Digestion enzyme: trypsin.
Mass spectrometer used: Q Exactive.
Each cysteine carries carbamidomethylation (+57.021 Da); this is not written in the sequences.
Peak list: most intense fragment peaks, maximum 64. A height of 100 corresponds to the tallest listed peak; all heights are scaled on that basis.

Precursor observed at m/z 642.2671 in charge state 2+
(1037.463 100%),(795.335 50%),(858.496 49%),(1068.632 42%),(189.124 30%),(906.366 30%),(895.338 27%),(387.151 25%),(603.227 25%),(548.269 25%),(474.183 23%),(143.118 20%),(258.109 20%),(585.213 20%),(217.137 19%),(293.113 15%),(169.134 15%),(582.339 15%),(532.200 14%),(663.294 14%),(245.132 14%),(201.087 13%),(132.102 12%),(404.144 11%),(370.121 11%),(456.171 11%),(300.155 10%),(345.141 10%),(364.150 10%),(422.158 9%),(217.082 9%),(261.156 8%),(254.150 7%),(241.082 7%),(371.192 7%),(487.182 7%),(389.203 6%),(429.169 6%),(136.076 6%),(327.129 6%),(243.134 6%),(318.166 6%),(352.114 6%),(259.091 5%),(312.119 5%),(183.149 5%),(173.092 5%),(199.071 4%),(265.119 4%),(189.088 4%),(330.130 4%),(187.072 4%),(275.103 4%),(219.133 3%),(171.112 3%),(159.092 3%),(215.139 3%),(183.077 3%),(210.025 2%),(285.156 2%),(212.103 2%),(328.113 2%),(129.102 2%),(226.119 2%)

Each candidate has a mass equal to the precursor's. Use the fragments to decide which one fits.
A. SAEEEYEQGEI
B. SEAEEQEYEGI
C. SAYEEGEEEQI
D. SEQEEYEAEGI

D
Matched b and y ions stand at 2 for A, 4 for B, 3 for C and 9 for D.

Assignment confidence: 99%
Annotation:
y1	132.102
imm(Y)	136.076
y2-H2O	171.112
a2	189.088
y2	189.124
b2-H2O	199.071
b2	217.082
int. AEG	258.109
y3-H2O	300.155
int. EAE-H2O	312.119
y3	318.166
b3-H2O	327.129
b3-NH3	328.113
int. EAE	330.130
b3	345.141
int. YEA	364.150
y4-H2O	371.192
int. EQE	387.151
y4	389.203
int. EEY-H2O	404.144
int. EEY	422.158
b4-H2O	456.171
b4	474.183
b5-H2O	585.213
b5	603.227
y6-H2O	663.294
b7	895.338